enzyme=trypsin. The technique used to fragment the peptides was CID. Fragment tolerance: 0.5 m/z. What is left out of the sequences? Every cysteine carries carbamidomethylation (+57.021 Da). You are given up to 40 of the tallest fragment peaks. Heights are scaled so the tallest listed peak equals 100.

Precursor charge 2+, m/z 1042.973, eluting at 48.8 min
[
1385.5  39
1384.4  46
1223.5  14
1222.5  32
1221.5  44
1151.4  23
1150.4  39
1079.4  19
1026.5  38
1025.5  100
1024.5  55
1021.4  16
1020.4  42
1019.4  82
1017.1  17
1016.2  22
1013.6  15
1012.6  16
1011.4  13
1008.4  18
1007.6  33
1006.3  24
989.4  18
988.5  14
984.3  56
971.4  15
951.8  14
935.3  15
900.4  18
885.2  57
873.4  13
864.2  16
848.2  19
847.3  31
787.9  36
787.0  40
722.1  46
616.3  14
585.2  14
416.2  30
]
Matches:
1. VEGSDNVYAMGDCATVIQR | 0.90
Modifications: only the fixed ones | Molecular formula: C85H137N25O32S2 | Intensity explained: 42% | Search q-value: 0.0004 | Observed mass: 2083.931 Da | Residues whose order the peaks leave open: V1-G3, S4-V7, G11-D12, C13-A14, T15-V16, I17-R19
Interpreted peaks:
- 1019.4: y9
- 1384.4: y12
- 1221.5: y11
- 1020.4: y9 13C
- 1385.5: y12 13C
- 1150.4: y10
- 1222.5: y11 13C
- 847.3: y7
- 416.2: y3
- 1151.4: y10 13C
- 848.2: y7 13C
- 900.4: y16²⁺
- 864.2: b8
- 935.3: b9
- 616.3: y5
- 585.2: b6-NH3